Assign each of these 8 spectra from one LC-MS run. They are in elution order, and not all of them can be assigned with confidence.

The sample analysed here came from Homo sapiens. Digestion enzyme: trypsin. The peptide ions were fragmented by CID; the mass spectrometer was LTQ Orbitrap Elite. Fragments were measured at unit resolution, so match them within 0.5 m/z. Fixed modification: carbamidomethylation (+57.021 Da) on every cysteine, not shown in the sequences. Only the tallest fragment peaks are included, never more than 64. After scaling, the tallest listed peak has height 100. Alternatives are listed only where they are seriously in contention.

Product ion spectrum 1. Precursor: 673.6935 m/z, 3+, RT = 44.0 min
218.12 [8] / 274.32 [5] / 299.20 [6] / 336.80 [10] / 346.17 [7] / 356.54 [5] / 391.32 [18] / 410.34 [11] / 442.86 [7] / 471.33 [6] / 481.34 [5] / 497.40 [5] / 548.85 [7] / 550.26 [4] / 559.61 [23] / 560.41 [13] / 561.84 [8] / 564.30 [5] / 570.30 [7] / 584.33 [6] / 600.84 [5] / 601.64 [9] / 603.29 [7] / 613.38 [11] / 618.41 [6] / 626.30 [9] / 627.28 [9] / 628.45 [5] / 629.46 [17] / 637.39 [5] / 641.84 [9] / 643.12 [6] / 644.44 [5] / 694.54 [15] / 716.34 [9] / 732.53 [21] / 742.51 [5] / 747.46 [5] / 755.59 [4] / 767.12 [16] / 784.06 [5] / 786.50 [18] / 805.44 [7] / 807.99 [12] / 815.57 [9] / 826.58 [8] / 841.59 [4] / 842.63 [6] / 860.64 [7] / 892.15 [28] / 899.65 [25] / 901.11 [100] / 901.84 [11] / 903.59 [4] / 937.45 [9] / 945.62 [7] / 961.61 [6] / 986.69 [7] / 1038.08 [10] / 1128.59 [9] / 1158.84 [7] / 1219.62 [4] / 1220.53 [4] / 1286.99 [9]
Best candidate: TWRNDLISATKTQVADAK at M+1
ID confidence: firm
Not ruled out: none close
Modifications: none
Explained intensity: 43%
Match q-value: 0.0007
Observed mass: 2018.059 Da (M+1 peak)
Residues whose order the peaks leave open: T1-L6, Q13-V14, A15-D16, A17-K18
Identified fragments:
218.12 [8] [y2] / 274.32 [5] [?] / 299.20 [6] [?] / 336.80 [10] [?] / 346.17 [7] [?] / 356.54 [5] [?] / 391.32 [18] [?] / 410.34 [11] [?] / 442.86 [7] [?] / 471.33 [6] [?] / 481.34 [5] [y9^2+] / 497.40 [5] [?] / 548.85 [7] [?] / 550.26 [4] [?] / 559.61 [23] [?] / 560.41 [13] [?] / 561.84 [8] [?] / 564.30 [5] [?] / 570.30 [7] [?] / 584.33 [6] [?] / 600.84 [5] [?] / 601.64 [9] [?] / 603.29 [7] [?] / 613.38 [11] [y6-H2O] / 618.41 [6] [?] / 626.30 [9] [?] / 627.28 [9] [?] / 628.45 [5] [?] / 629.46 [17] [?] / 637.39 [5] [?] / 641.84 [9] [?] / 643.12 [6] [?] / 644.44 [5] [?] / 694.54 [15] [b12^2+] / 716.34 [9] [?] / 732.53 [21] [y7] / 742.51 [5] [?] / 747.46 [5] [?] / 755.59 [4] [?] / 767.12 [16] [?] / 784.06 [5] [?] / 786.50 [18] [b6] / 805.44 [7] [?] / 807.99 [12] [b14^2+] / 815.57 [9] [?] / 826.58 [8] [?] / 841.59 [4] [?] / 842.63 [6] [y8-H2O] / 860.64 [7] [y8] / 892.15 [28] [b16-H2O^2+] / 899.65 [25] [b7] / 901.11 [100] [b16^2+] / 901.84 [11] [?] / 903.59 [4] [?] / 937.45 [9] [?] / 945.62 [7] [?] / 961.61 [6] [y9] / 986.69 [7] [b8] / 1038.08 [10] [?] / 1128.59 [9] [?] / 1158.84 [7] [b10] / 1219.62 [4] [?] / 1220.53 [4] [?] / 1286.99 [9] [b11]

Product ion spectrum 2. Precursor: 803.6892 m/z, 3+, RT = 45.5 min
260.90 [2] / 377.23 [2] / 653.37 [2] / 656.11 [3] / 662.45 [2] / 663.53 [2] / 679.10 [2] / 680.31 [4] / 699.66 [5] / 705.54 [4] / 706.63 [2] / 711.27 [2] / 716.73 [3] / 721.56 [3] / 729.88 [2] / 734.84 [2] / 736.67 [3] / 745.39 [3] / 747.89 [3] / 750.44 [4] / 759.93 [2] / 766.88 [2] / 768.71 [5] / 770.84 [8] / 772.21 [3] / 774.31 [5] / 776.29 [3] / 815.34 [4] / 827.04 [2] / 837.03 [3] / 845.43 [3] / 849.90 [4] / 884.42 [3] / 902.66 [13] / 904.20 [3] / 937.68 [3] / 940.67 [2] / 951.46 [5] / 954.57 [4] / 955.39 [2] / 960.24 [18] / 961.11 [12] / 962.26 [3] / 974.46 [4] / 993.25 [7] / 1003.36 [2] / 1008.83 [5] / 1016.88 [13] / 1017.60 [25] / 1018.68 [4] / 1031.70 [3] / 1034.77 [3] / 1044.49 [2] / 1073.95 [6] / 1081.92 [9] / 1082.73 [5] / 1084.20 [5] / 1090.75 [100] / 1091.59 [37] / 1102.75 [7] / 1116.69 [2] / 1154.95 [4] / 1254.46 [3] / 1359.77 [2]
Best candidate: TQFNN[+0.9840]NEYSQDLDAYNTKDK
ID confidence: speculative
Not ruled out: TQFNNN[+0.9840]EYSQDLDAYNTKDK, speculative; TQFNNNEYSQ[+0.9840]DLDAYNTKDK, speculative; TQFNNNEYSQDLDAYN[+0.9840]TKDK, speculative
Observed mass: 2408.046 Da
Identified fragments for the first candidate:
260.90 [2] [?] / 377.23 [2] [b3] / 653.37 [2] [?] / 656.11 [3] [y11^2+] / 662.45 [2] [?] / 663.53 [2] [?] / 679.10 [2] [?] / 680.31 [4] [?] / 699.66 [5] [?] / 705.54 [4] [?] / 706.63 [2] [?] / 711.27 [2] [?] / 716.73 [3] [?] / 721.56 [3] [?] / 729.88 [2] [?] / 734.84 [2] [?] / 736.67 [3] [?] / 745.39 [3] [?] / 747.89 [3] [?] / 750.44 [4] [y6-H2O] / 759.93 [2] [?] / 766.88 [2] [?] / 768.71 [5] [?] / 770.84 [8] [?] / 772.21 [3] [?] / 774.31 [5] [?] / 776.29 [3] [?] / 815.34 [4] [?] / 827.04 [2] [?] / 837.03 [3] [?] / 845.43 [3] [y14^2+] / 849.90 [4] [?] / 884.42 [3] [?] / 902.66 [13] [y15^2+] / 904.20 [3] [?] / 937.68 [3] [?] / 940.67 [2] [?] / 951.46 [5] [?] / 954.57 [4] [y8] / 955.39 [2] [y8 iso1] / 960.24 [18] [y16^2+ or b16^2+] / 961.11 [12] [?] / 962.26 [3] [?] / 974.46 [4] [?] / 993.25 [7] [?] / 1003.36 [2] [?] / 1008.83 [5] [?] / 1016.88 [13] [y17^2+] / 1017.60 [25] [?] / 1018.68 [4] [?] / 1031.70 [3] [?] / 1034.77 [3] [?] / 1044.49 [2] [?] / 1073.95 [6] [?] / 1081.92 [9] [y18-NH3^2+ or y18-H2O^2+] / 1082.73 [5] [?] / 1084.20 [5] [?] / 1090.75 [100] [y18^2+] / 1091.59 [37] [?] / 1102.75 [7] [?] / 1116.69 [2] [?] / 1154.95 [4] [?] / 1254.46 [3] [?] / 1359.77 [2] [?]

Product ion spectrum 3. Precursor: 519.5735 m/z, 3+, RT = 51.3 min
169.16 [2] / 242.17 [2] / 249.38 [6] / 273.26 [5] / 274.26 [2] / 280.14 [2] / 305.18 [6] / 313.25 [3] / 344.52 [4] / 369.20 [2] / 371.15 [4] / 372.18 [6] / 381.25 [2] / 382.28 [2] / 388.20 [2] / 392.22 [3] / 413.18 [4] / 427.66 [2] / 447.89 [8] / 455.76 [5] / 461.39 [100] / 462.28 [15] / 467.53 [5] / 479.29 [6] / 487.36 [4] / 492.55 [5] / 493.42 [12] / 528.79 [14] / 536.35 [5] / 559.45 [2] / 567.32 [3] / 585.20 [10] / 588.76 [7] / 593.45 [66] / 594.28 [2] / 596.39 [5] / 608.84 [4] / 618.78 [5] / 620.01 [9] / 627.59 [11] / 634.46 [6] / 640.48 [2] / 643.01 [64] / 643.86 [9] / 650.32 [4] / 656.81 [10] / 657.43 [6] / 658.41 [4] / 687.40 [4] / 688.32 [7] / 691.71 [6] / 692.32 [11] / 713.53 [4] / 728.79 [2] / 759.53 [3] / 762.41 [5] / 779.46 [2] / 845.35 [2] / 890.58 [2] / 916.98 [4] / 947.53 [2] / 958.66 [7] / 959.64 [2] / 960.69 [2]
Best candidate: [+27.9949]-FPVEMTHNHNFR
ID confidence: fair
Not ruled out: none close
Observed mass: 1555.699 Da
Identified fragments:
169.16 [2] [?] / 242.17 [2] [?] / 249.38 [6] [?] / 273.26 [5] [b2] / 274.26 [2] [?] / 280.14 [2] [?] / 305.18 [6] [?] / 313.25 [3] [?] / 344.52 [4] [?] / 369.20 [2] [?] / 371.15 [4] [?] / 372.18 [6] [b3] / 381.25 [2] [?] / 382.28 [2] [?] / 388.20 [2] [?] / 392.22 [3] [?] / 413.18 [4] [?] / 427.66 [2] [?] / 447.89 [8] [?] / 455.76 [5] [?] / 461.39 [100] [y11^3+] / 462.28 [15] [?] / 467.53 [5] [?] / 479.29 [6] [?] / 487.36 [4] [?] / 492.55 [5] [?] / 493.42 [12] [?] / 528.79 [14] [y8^2+] / 536.35 [5] [?] / 559.45 [2] [?] / 567.32 [3] [?] / 585.20 [10] [?] / 588.76 [7] [?] / 593.45 [66] [y9^2+] / 594.28 [2] [?] / 596.39 [5] [?] / 608.84 [4] [?] / 618.78 [5] [?] / 620.01 [9] [?] / 627.59 [11] [?] / 634.46 [6] [?] / 640.48 [2] [?] / 643.01 [64] [y10^2+] / 643.86 [9] [?] / 650.32 [4] [?] / 656.81 [10] [?] / 657.43 [6] [?] / 658.41 [4] [?] / 687.40 [4] [y5] / 688.32 [7] [?] / 691.71 [6] [?] / 692.32 [11] [?] / 713.53 [4] [?] / 728.79 [2] [?] / 759.53 [3] [?] / 762.41 [5] [?] / 779.46 [2] [?] / 845.35 [2] [?] / 890.58 [2] [?] / 916.98 [4] [?] / 947.53 [2] [?] / 958.66 [7] [?] / 959.64 [2] [?] / 960.69 [2] [?]

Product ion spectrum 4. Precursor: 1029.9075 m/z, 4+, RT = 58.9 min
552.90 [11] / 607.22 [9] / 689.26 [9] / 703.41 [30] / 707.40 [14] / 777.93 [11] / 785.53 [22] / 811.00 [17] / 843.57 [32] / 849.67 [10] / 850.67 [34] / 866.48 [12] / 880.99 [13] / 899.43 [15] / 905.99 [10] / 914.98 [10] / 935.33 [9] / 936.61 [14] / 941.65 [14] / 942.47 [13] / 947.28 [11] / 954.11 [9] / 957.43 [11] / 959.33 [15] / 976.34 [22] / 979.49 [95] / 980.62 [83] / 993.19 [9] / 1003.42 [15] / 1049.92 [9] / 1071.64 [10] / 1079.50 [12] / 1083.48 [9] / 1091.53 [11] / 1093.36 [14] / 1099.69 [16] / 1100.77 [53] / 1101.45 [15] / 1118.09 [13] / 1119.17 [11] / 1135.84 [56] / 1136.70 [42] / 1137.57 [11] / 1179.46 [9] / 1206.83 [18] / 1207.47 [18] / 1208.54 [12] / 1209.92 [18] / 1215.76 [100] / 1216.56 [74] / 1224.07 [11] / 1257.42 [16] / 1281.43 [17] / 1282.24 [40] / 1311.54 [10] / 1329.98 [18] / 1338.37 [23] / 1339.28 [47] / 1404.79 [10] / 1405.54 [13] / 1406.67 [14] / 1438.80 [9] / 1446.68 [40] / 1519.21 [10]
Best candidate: SKSCEDIDECSENMCAQLCVNYP[+15.9949]GGYTCYCDGKK at M+2
ID confidence: good
Not ruled out: SKSCEDIDECSENM[+15.9949]CAQLCVNYPGGYTCYCDGKK at M+2, speculative
Modifications: oxidation on P23
Explained intensity: 33%
Observed mass: 4115.601 Da (M+2 peak)
Residues whose order the peaks leave open: S1-D6, I7-D8, E9-S11, E12-N13, A16-L18, V20-Y29, C30-K34
Identified fragments for the first candidate:
552.90 [11] [?] / 607.22 [9] [y5] / 689.26 [9] [b6-H2O] / 703.41 [30] [?] / 707.40 [14] [b6] / 777.93 [11] [b13^2+] / 785.53 [22] [?] / 811.00 [17] [y20^3+] / 843.57 [32] [b14^2+] / 849.67 [10] [?] / 850.67 [34] [?] / 866.48 [12] [?] / 880.99 [13] [?] / 899.43 [15] [y15^2+] / 905.99 [10] [?] / 914.98 [10] [?] / 935.33 [9] [b8] / 936.61 [14] [?] / 941.65 [14] [?] / 942.47 [13] [?] / 947.28 [11] [?] / 954.11 [9] [?] / 957.43 [11] [?] / 959.33 [15] [?] / 976.34 [22] [?] / 979.49 [95] [y16^2+] / 980.62 [83] [?] / 993.19 [9] [?] / 1003.42 [15] [?] / 1049.92 [9] [?] / 1071.64 [10] [?] / 1079.50 [12] [b18^2+] / 1083.48 [9] [?] / 1091.53 [11] [?] / 1093.36 [14] [?] / 1099.69 [16] [?] / 1100.77 [53] [?] / 1101.45 [15] [?] / 1118.09 [13] [?] / 1119.17 [11] [?] / 1135.84 [56] [y19^2+] / 1136.70 [42] [?] / 1137.57 [11] [?] / 1179.46 [9] [?] / 1206.83 [18] [?] / 1207.47 [18] [b10-NH3] / 1208.54 [12] [b10-NH3 iso1] / 1209.92 [18] [?] / 1215.76 [100] [y20^2+] / 1216.56 [74] [?] / 1224.07 [11] [?] / 1257.42 [16] [?] / 1281.43 [17] [y21^2+] / 1282.24 [40] [?] / 1311.54 [10] [b11] / 1329.98 [18] [?] / 1338.37 [23] [y22^2+ or b22-H2O^2+] / 1339.28 [47] [?] / 1404.79 [10] [?] / 1405.54 [13] [?] / 1406.67 [14] [?] / 1438.80 [9] [?] / 1446.68 [40] [?] / 1519.21 [10] [?]

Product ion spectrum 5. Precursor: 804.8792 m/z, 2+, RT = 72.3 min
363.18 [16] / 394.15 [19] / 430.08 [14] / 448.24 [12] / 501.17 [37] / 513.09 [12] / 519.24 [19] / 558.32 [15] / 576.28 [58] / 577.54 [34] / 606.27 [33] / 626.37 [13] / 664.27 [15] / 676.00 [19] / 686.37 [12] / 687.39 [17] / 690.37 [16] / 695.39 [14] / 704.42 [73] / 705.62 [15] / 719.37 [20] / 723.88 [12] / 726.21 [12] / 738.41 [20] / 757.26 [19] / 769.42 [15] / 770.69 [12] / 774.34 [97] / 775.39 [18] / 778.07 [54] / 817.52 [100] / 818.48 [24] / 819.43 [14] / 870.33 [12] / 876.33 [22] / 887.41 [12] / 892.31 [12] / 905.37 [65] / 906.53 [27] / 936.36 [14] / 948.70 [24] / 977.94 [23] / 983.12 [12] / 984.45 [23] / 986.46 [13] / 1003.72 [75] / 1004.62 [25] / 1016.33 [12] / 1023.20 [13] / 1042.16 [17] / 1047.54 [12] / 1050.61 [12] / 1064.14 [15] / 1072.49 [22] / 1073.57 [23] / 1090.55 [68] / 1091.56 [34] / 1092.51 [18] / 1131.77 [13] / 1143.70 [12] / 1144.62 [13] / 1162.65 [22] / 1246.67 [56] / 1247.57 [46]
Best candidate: [+27.9949]-SGSSTASWIQNVDTK
ID confidence: fair
Not ruled out: none close
Observed mass: 1607.744 Da
Identified fragments:
363.18 [16] [y3] / 394.15 [19] [?] / 430.08 [14] [b5-H2O] / 448.24 [12] [b5] / 501.17 [37] [b6-H2O] / 513.09 [12] [?] / 519.24 [19] [b6] / 558.32 [15] [y5-H2O] / 576.28 [58] [y5] / 577.54 [34] [?] / 606.27 [33] [b7] / 626.37 [13] [?] / 664.27 [15] [?] / 676.00 [19] [?] / 686.37 [12] [y6-H2O] / 687.39 [17] [y6-NH3] / 690.37 [16] [?] / 695.39 [14] [?] / 704.42 [73] [y6] / 705.62 [15] [y6 iso1] / 719.37 [20] [?] / 723.88 [12] [?] / 726.21 [12] [?] / 738.41 [20] [?] / 757.26 [19] [?] / 769.42 [15] [?] / 770.69 [12] [?] / 774.34 [97] [b8-H2O] / 775.39 [18] [b8-H2O iso1] / 778.07 [54] [?] / 817.52 [100] [y7] / 818.48 [24] [y7 iso1] / 819.43 [14] [?] / 870.33 [12] [?] / 876.33 [22] [?] / 887.41 [12] [b9-H2O] / 892.31 [12] [?] / 905.37 [65] [b9] / 906.53 [27] [b9 iso1] / 936.36 [14] [?] / 948.70 [24] [?] / 977.94 [23] [?] / 983.12 [12] [?] / 984.45 [23] [?] / 986.46 [13] [?] / 1003.72 [75] [y8] / 1004.62 [25] [y8 iso1] / 1016.33 [12] [?] / 1023.20 [13] [?] / 1042.16 [17] [?] / 1047.54 [12] [?] / 1050.61 [12] [?] / 1064.14 [15] [?] / 1072.49 [22] [?] / 1073.57 [23] [y9-NH3] / 1090.55 [68] [y9] / 1091.56 [34] [y9 iso1] / 1092.51 [18] [?] / 1131.77 [13] [?] / 1143.70 [12] [?] / 1144.62 [13] [y10-NH3] / 1162.65 [22] [?] / 1246.67 [56] [b12] / 1247.57 [46] [b12 iso1]

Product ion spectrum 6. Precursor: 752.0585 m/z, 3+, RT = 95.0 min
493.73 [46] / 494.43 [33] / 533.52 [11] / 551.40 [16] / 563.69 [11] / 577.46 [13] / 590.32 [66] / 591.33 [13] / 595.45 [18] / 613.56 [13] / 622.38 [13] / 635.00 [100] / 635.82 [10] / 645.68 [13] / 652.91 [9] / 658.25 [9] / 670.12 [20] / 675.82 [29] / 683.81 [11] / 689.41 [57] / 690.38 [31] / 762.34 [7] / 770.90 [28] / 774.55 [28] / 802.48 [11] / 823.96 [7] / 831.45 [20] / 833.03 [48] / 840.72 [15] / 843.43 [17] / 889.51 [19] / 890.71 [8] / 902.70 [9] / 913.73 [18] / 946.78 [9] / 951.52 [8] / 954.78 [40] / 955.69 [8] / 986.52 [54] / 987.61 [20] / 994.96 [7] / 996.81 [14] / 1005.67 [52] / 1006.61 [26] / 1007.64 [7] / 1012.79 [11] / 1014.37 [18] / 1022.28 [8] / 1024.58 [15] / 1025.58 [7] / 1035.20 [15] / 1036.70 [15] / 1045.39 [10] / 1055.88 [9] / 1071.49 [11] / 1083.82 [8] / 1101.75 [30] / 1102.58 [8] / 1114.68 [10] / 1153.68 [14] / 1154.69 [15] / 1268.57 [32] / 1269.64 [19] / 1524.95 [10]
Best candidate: none found
Observed mass: 2253.154 Da

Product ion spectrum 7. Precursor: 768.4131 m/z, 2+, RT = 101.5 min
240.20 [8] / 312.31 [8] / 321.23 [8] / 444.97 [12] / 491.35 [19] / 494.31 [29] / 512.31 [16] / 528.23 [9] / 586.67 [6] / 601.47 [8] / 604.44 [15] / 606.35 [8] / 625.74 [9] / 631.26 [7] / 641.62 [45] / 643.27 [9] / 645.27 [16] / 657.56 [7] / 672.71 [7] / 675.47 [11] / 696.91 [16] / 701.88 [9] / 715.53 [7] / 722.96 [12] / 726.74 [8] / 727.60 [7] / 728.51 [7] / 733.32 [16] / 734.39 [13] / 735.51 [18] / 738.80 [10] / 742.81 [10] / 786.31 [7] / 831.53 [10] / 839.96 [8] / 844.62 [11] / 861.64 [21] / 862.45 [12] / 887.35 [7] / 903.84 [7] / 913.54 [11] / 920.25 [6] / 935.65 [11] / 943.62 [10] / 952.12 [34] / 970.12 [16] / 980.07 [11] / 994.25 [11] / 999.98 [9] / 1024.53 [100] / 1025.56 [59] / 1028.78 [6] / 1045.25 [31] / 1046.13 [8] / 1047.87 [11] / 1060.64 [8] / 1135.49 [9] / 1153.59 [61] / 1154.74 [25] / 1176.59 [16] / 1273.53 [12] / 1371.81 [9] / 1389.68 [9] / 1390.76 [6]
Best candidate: [+27.9949]-LLKEYQELMNVK
ID confidence: good
Not ruled out: none close
Modifications: formylation on the N-terminus
Explained intensity: 53%
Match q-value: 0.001
Observed mass: 1534.812 Da
Residues whose order the peaks leave open: L1-L2, N10-V11
Identified fragments:
240.20 [8] [?] / 312.31 [8] [?] / 321.23 [8] [?] / 444.97 [12] [?] / 491.35 [19] [y4] / 494.31 [29] [b4-H2O] / 512.31 [16] [b4] / 528.23 [9] [?] / 586.67 [6] [?] / 601.47 [8] [?] / 604.44 [15] [y5] / 606.35 [8] [?] / 625.74 [9] [?] / 631.26 [7] [?] / 641.62 [45] [y10^2+] / 643.27 [9] [?] / 645.27 [16] [?] / 657.56 [7] [b5-H2O] / 672.71 [7] [?] / 675.47 [11] [b5] / 696.91 [16] [?] / 701.88 [9] [?] / 715.53 [7] [y6-H2O] / 722.96 [12] [?] / 726.74 [8] [?] / 727.60 [7] [?] / 728.51 [7] [?] / 733.32 [16] [y6] / 734.39 [13] [?] / 735.51 [18] [?] / 738.80 [10] [?] / 742.81 [10] [?] / 786.31 [7] [b6-NH3] / 831.53 [10] [?] / 839.96 [8] [?] / 844.62 [11] [?] / 861.64 [21] [y7] / 862.45 [12] [y7 iso1] / 887.35 [7] [?] / 903.84 [7] [?] / 913.54 [11] [?] / 920.25 [6] [?] / 935.65 [11] [?] / 943.62 [10] [?] / 952.12 [34] [?] / 970.12 [16] [?] / 980.07 [11] [?] / 994.25 [11] [?] / 999.98 [9] [?] / 1024.53 [100] [y8] / 1025.56 [59] [y8 iso1] / 1028.78 [6] [?] / 1045.25 [31] [?] / 1046.13 [8] [?] / 1047.87 [11] [?] / 1060.64 [8] [?] / 1135.49 [9] [y9-H2O] / 1153.59 [61] [y9] / 1154.74 [25] [y9 iso1] / 1176.59 [16] [b9] / 1273.53 [12] [b10-NH3] / 1371.81 [9] [b11-H2O] / 1389.68 [9] [b11] / 1390.76 [6] [b11 iso1]

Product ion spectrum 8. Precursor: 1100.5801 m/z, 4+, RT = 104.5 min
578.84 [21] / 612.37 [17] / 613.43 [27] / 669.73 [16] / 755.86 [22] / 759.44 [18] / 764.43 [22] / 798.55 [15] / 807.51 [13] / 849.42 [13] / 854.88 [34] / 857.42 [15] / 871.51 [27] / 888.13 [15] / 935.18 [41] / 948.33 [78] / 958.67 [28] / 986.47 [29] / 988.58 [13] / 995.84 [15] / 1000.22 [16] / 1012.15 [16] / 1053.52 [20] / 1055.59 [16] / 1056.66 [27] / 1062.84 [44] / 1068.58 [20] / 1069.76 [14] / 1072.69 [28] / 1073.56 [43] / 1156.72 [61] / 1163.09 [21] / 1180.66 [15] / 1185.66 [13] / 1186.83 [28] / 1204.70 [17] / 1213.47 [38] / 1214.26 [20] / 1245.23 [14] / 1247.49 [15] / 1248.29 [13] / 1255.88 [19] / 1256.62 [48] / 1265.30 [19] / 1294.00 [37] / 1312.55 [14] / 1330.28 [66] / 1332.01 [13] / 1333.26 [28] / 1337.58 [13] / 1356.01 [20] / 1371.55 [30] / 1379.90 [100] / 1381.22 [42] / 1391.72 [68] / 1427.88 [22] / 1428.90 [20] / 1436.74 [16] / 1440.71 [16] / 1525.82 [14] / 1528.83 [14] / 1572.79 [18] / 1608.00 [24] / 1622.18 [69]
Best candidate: ILDDLSPRDQFNLIVFSTEATQWRPSLVPASAENVNKAR at M+1
ID confidence: good
Not ruled out: none close
Modifications: none
Explained intensity: 44%
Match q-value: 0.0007
Observed mass: 4398.291 Da (M+1 peak)
Residues whose order the peaks leave open: D3-N12, E19-A20, R24-L27, P29-A30, S31-R39
Identified fragments:
578.84 [21] [y11^2+] / 612.37 [17] [?] / 613.43 [27] [?] / 669.73 [16] [?] / 755.86 [22] [?] / 759.44 [18] [?] / 764.43 [22] [b13^2+] / 798.55 [15] [?] / 807.51 [13] [?] / 849.42 [13] [?] / 854.88 [34] [y16^2+] / 857.42 [15] [?] / 871.51 [27] [?] / 888.13 [15] [?] / 935.18 [41] [?] / 948.33 [78] [y17^2+] / 958.67 [28] [?] / 986.47 [29] [?] / 988.58 [13] [y9] / 995.84 [15] [y27^3+] / 1000.22 [16] [?] / 1012.15 [16] [y18^2+] / 1053.52 [20] [?] / 1055.59 [16] [?] / 1056.66 [27] [?] / 1062.84 [44] [y19^2+] / 1068.58 [20] [?] / 1069.76 [14] [?] / 1072.69 [28] [?] / 1073.56 [43] [?] / 1156.72 [61] [y11] / 1163.09 [21] [y21^2+] / 1180.66 [15] [?] / 1185.66 [13] [?] / 1186.83 [28] [?] / 1204.70 [17] [?] / 1213.47 [38] [y22^2+] / 1214.26 [20] [?] / 1245.23 [14] [?] / 1247.49 [15] [?] / 1248.29 [13] [?] / 1255.88 [19] [?] / 1256.62 [48] [y23^2+] / 1265.30 [19] [?] / 1294.00 [37] [?] / 1312.55 [14] [?] / 1330.28 [66] [y24^2+] / 1332.01 [13] [?] / 1333.26 [28] [?] / 1337.58 [13] [?] / 1356.01 [20] [?] / 1371.55 [30] [?] / 1379.90 [100] [y25^2+] / 1381.22 [42] [?] / 1391.72 [68] [y37^3+] / 1427.88 [22] [?] / 1428.90 [20] [?] / 1436.74 [16] [y26^2+] / 1440.71 [16] [?] / 1525.82 [14] [?] / 1528.83 [14] [?] / 1572.79 [18] [b27^2+] / 1608.00 [24] [?] / 1622.18 [69] [b28^2+]